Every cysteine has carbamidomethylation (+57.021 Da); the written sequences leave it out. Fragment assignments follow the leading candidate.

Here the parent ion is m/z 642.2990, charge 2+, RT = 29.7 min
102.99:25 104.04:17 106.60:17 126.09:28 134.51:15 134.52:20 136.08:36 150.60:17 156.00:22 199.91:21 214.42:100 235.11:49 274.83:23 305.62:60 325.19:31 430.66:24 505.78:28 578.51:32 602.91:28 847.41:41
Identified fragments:
847.41 y7
235.11 b2
126.09 imm(K(ac)-NH3)
136.08 imm(Y)
Matches: {"YAAMK[+42.0106]EGSQEK": 0.45, "YAAMKEGSQEK[+42.0106]": 0.15}
Localization is not certain.
Neutral mass: 1282.583 Da

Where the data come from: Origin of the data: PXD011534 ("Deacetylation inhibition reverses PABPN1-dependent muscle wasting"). The sample material stems from Mus musculus. The proteins underwent trypsin digestion. Instrument | Q Exactive.